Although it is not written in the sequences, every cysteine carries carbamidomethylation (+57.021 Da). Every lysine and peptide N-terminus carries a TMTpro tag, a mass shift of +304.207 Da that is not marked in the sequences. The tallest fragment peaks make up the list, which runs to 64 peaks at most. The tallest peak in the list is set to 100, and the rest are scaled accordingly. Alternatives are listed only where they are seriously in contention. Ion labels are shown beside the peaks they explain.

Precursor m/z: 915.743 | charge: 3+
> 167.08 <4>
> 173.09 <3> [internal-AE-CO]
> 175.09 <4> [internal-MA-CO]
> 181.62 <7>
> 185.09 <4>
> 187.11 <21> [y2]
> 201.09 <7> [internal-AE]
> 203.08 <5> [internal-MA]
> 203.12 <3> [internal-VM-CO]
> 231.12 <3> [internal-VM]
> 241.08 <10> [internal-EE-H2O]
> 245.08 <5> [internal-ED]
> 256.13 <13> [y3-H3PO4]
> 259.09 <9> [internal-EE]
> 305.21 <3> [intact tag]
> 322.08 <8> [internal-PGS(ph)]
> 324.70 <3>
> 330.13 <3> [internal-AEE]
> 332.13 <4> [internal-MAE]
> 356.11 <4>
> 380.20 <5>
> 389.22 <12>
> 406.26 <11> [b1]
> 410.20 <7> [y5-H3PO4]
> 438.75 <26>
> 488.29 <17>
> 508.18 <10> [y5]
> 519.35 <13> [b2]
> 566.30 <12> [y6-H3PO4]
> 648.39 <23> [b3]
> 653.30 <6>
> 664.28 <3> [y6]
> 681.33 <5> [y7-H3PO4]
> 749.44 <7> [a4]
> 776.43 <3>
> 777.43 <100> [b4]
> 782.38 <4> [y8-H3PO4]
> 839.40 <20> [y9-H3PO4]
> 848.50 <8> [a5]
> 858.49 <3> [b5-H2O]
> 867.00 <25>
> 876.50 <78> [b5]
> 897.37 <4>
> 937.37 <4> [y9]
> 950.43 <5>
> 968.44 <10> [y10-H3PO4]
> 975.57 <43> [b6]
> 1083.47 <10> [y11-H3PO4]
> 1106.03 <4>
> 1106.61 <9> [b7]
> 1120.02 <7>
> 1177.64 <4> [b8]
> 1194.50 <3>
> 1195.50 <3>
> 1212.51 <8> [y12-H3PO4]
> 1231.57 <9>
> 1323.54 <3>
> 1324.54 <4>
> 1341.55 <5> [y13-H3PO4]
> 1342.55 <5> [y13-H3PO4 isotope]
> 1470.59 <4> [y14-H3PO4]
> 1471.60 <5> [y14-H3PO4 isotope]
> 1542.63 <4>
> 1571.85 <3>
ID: TLEEVVMAEEEDEGTDRPGS(ph)PA - 99%
Molecular formula: C104[13C]7H179N26[15N]2O48PS | Explained intensity: 76% | Backbone bonds with an ion: 12 of 21 | Source protein: SAC3 domain-containing protein 1 (SAC3D1, A6NKF1) | Location: 383-404 | Neutral mass: 2744.207 Da | Order not fixed by the main ion series: E9-E13, G14-D16, P18-S20, P21-A22

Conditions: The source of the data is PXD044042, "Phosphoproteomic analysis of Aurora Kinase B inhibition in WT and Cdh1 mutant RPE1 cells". The sample was obtained from Homo sapiens. Sample conditions: strain: RPE1; material: cells; tmt mix: wild type and Cdh1 mutant, barasertib and untreated. Proteins were subjected to digestion with trypsin. Fragment spectra were generated by HCD and measured on Orbitrap Eclipse.